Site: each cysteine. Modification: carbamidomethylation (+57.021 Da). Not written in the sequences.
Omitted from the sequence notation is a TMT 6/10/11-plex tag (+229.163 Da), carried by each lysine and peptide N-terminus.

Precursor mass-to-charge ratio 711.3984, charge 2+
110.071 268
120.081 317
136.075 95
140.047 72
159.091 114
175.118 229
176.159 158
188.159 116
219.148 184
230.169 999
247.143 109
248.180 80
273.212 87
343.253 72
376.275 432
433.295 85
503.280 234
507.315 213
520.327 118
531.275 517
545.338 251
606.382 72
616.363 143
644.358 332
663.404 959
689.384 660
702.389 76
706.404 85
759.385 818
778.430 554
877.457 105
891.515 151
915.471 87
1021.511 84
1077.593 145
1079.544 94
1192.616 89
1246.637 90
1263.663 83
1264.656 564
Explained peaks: 175.118: y1 +R | 545.338: y5 | 1079.544: y10 | 343.253: b1 +I | 877.457: b6 | 1021.511: b8 +SG | 531.275: y10-H2O++ | 616.363: b4-H2O | 702.389: precursor-H2O++ | 120.081: Imm-F | 230.169: intact tag
ID: IGSFQDSGLIR, probability 60%; none of these, probability 40%
Neutral mass: 1420.782 Da

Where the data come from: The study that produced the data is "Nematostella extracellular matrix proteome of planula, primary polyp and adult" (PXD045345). Biological source: Nematostella vectensis. Sample conditions: material: decellularized mesoglea (extracellular matrix). The proteins were cleaved with trypsin. Tandem mass spectra were obtained on Q Exactive.